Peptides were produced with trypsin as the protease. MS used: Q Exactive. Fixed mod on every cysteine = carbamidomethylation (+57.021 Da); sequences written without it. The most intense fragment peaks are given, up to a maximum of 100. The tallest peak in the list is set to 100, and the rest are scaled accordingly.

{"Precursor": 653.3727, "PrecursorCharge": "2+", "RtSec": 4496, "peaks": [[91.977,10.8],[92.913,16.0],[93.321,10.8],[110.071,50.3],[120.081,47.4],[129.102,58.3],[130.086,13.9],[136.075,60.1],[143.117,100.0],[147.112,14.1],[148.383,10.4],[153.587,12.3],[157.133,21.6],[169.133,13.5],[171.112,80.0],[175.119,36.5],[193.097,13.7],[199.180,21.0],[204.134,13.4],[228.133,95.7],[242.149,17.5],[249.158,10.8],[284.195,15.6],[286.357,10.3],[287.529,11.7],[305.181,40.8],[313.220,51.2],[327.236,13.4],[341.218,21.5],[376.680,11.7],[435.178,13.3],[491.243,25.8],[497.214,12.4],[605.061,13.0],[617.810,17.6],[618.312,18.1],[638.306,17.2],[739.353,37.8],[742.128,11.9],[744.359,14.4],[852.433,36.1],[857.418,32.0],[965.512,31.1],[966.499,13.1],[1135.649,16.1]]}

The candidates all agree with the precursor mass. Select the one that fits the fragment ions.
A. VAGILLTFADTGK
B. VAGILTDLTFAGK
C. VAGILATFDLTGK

The answer is A. Count of matched b and y ions: 12 for A, 8 for B and 9 for C.

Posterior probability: 0.99
Ion assignments: imm. F = 120.081, y1-18 = 129.102, y1-17 = 130.086, a2 = 143.117, y1 = 147.112, b2 = 171.112, y2 = 204.134, b3 = 228.133, internal AGI = 242.149, internal GIL = 284.195, y3 = 305.181, a4 = 313.220, b4 = 341.218, y5 = 491.243, y6 = 638.306, y7 = 739.353, y8 = 852.433, y9 = 965.512, y11 = 1135.649